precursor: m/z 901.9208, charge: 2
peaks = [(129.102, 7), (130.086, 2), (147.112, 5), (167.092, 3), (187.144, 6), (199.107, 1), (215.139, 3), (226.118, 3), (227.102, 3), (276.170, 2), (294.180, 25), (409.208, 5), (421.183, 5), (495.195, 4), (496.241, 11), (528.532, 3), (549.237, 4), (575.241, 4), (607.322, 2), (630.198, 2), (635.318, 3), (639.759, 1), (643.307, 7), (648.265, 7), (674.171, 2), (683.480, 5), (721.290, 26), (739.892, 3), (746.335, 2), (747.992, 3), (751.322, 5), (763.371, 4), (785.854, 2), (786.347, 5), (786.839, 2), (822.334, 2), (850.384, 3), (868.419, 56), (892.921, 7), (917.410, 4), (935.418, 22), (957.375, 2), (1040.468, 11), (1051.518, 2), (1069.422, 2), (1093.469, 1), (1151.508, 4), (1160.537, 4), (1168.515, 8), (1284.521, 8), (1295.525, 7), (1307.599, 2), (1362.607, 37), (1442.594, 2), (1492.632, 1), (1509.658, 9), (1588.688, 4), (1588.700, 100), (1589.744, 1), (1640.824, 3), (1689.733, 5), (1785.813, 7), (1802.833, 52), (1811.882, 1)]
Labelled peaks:
m/z 129.10: y1-H2O
m/z 130.09: y1-NH3
m/z 147.11: y1
m/z 187.14: a2
m/z 199.11: int(TP)
m/z 215.14: b2
m/z 226.12: int(PQ)
m/z 227.10: int(PE)
m/z 276.17: y2-H2O
m/z 294.18: y2
m/z 409.21: y3
m/z 421.18: int(PEH[+57.0215])
m/z 495.20: int(H[+57.0215]QGD)
m/z 496.24: y4
m/z 549.24: int(PEH[+57.0215]Q)
m/z 575.24: int(PQFSD)
m/z 607.32: a5
m/z 635.32: b5
m/z 643.31: y5
m/z 721.29: int(PEH[+57.0215]QGD)
m/z 746.34: y12^2+
m/z 763.37: b6
m/z 785.85: y13-H2O^2+
m/z 786.35: y13-NH3^2+
m/z 868.42: y7
m/z 892.92: precursor-H2O^2+
m/z 917.41: b8-H2O
m/z 935.42: b8
m/z 1040.47: y9
m/z 1151.51: y10-NH3
m/z 1160.54: b10
m/z 1168.52: y10
m/z 1307.60: b11
m/z 1362.61: y11
m/z 1492.63: b13-NH3
m/z 1509.66: b13
m/z 1588.70: y13
m/z 1689.73: y14
m/z 1802.83: precursor
Shortlist:
#1 LTPEH[+57.0215]QGDPQFSDFK - 85%
PTMs: carbamidomethylation on H5 | Formula: C80H115N21O27 | Monoisotopic mass: 1801.8271 Da | Intensity explained: 85% | Backbone bonds with an ion: 12 of 14 | Protein: Type IX secretion system membrane protein PorP/SprF (Fjoh_3951, A5FCV6) | Species: Flavobacterium johnsoniae

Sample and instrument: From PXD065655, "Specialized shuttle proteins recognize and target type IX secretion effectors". Source organism: Flavobacterium johnsoniae. Sample conditions: strain: CJ1827 (streptomycin-resistant derivative of ATCC 17061); material: cell lysate; medium: Casitone Yeast Extract (CYE); extract: anti-GFP co-immunoprecipitation after DSSO cross-linking. The digest was prepared with trypsin. The data come from Q Exactive Plus. Charge deconvolution was applied to those fragments whose charge was readable.